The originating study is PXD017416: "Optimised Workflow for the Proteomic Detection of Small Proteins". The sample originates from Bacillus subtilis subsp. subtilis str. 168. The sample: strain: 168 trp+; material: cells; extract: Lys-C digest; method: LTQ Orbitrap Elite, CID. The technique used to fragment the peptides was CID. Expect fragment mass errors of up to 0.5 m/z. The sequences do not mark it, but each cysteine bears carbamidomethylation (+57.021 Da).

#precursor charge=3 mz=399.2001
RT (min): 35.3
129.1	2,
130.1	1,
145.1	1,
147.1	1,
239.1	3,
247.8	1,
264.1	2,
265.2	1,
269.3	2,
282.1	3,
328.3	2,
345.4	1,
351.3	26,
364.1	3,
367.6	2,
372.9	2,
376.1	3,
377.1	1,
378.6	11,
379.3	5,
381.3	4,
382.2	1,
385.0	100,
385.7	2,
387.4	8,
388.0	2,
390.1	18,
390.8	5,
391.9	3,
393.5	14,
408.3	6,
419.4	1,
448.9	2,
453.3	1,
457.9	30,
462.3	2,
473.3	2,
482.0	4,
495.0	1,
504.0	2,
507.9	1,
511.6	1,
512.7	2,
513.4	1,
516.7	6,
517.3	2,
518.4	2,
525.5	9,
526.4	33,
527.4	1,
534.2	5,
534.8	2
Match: (+43.01)-THVRFDYSK
Estimated confidence: probable, 90%
Molecular formula: C53H78N16O16; Monoisotopic mass: 1194.5782 Da; Explained intensity: 37%; Cleavages seen: 4 of 8; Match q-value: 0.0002; Residues the ladder does not order: R4-S8
Marked peaks: b(2)-H2O at 264.1, b(2) at 282.1, y(8)+++ at 351.3, b(3) at 381.3, b(3) isotope at 382.2, precursor-H2O+++ at 393.5, y(6)++ at 408.3, y(7)++ at 457.9, b(8)++ at 525.5, y(8)++ at 526.4